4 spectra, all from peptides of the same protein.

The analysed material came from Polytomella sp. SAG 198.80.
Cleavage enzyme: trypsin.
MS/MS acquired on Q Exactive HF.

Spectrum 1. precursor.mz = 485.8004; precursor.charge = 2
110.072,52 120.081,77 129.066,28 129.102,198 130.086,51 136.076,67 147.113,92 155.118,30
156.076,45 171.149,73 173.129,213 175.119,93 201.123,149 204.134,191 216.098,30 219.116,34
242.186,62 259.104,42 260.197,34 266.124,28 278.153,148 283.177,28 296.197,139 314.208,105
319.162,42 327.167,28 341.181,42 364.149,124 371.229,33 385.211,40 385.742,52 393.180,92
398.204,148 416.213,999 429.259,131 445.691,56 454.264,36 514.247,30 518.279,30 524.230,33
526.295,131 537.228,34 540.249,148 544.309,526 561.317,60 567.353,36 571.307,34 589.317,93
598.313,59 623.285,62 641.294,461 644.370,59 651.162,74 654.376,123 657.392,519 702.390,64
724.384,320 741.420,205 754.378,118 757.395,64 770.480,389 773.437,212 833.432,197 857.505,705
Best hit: LSLLKPDGK
How sure: very strong
Assigned peaks: 416.213 is y4, 857.505 is y8, 544.309 is y5, 657.392 is y6, 770.480 is y7, 173.129 is a2, 129.102 is y1-H2O, 204.134 is y2, 201.123 is b2, 398.204 is y4-H2O, 296.197 is b3-H2O, 526.295 is y5-H2O, 429.259 is y8(2+), 314.208 is b3, 147.113 is y1, 242.186 is internal-LK, 385.742 is y7(2+), 130.086 is y1-NH3, 319.162 is y3, 341.181 is internal-KPD, 454.264 is internal-LKPD

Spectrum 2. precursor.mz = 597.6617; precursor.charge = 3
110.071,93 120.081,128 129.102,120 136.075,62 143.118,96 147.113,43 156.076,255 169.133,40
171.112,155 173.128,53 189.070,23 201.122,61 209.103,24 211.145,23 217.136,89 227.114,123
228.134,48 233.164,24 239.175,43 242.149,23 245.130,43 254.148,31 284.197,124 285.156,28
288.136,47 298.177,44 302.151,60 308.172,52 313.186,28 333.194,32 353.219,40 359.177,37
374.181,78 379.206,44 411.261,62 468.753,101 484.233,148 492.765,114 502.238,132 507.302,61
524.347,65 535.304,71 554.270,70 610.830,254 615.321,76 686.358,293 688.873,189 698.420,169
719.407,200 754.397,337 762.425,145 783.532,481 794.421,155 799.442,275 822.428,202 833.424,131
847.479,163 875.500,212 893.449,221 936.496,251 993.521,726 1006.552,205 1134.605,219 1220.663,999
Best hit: VAIMGVGGLGHLAIQFAH
How sure: very strong
Assigned peaks: 1220.663 is y12, 993.521 is y9, 754.397 is y15(2+), 686.358 is y6, 799.442 is y7, 156.076 is y1, 610.830 is y12(2+), 936.496 is y8, 688.873 is y14(2+), 171.112 is b2, 484.233 is y4-H2O, 502.238 is y4, 120.081 is immonium F, 284.197 is b3, 227.114 is y2, 468.753 is y8(2+), 143.118 is a2, 110.071 is immonium H, 217.136 is internal-IM-CO, 374.181 is y3, 615.321 is y5, 302.151 is internal-IMG, 308.172 is internal-LGH, 228.134 is internal-GGL, 288.136 is internal-MGV, 379.206 is internal-GHLA, 245.130 is internal-IM, 313.186 is internal-AIQ, 285.156 is internal-GGLG, 209.103 is y2-H2O, 189.070 is internal-MG, 242.149 is internal-IQ

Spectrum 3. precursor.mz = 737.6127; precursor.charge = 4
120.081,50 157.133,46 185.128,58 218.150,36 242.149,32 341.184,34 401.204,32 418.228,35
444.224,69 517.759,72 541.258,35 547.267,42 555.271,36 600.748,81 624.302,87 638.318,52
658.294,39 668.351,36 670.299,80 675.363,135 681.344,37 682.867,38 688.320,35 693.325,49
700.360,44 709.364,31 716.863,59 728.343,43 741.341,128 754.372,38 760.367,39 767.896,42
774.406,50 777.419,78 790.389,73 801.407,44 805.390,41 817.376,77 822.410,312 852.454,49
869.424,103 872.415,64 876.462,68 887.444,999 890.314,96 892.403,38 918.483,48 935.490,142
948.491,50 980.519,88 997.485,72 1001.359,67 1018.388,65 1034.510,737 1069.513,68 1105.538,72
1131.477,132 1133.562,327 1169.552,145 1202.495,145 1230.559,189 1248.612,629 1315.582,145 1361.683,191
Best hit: LAIQFAHAMGC[Carbamidomethyl]DVTAIDVFPDKEAEAK
How sure: very strong
Assigned peaks: 887.444 is y8, 1034.510 is y9, 1248.612 is y11, 1133.562 is y10, 1361.683 is y12, 1315.582 is b12, 675.363 is y6, 869.424 is y8-H2O, 670.299 is internal-PDKEAE, 790.389 is y7, 517.759 is y9(2+), 444.224 is y8(2+), 716.863 is y13(2+), 185.128 is b2, 120.081 is immonium F, 852.454 is b8, 157.133 is a2, 547.267 is y5, 658.294 is b12(2+), 681.344 is y12(2+), 218.150 is y2, 418.228 is y4, 541.258 is internal-PDKEA, 401.204 is y4-NH3, 242.149 is internal-IQ

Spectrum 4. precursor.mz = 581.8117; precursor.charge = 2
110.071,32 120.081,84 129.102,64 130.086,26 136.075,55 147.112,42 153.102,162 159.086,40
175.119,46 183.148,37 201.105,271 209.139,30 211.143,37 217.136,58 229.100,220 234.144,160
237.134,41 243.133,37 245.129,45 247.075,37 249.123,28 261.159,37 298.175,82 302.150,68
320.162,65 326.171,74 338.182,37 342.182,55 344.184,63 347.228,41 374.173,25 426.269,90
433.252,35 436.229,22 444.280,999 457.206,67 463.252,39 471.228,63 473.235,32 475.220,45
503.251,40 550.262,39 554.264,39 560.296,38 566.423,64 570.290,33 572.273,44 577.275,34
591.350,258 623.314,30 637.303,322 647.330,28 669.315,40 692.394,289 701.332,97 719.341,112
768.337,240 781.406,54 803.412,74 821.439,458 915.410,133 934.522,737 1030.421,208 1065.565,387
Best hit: PMIETFPLSK
How sure: very strong
Assigned peaks: 444.280 is y4, 934.522 is y8, 821.439 is y7, 1065.565 is y9, 692.394 is y6, 201.105 is a2, 591.350 is y5, 229.100 is b2, 234.144 is y2, 719.341 is b6, 701.332 is b6-H2O, 426.269 is y4-H2O, 120.081 is immonium F, 298.175 is internal-PLS, 129.102 is y1-H2O, 471.228 is b4, 217.136 is internal-MI-CO, 342.182 is b3, 475.220 is internal-MIET, 245.129 is internal-MI, 572.273 is b5, 147.112 is y1, 347.228 is y3, 554.264 is b5-H2O, 183.148 is internal-PL-CO, 243.133 is internal-IE, 211.143 is internal-PL, 249.123 is internal-TF, 130.086 is y1-NH3, 374.173 is internal-MIE

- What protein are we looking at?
  Enoyl reductase (ER) domain-containing protein (PPAR00522_LOCUS15430, A0A7S0VAU5, Polytomella parva).

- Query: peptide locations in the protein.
  VAIMGVGGLGHLAIQFAH (252-269), LAIQFAHAMGCDVTAIDVFPDKEAEAK (263-289), LSLLKPDGK (330-338), PMIETFPLSK (390-399).

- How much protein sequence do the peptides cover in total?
  57 of the 425 residues, or 13%.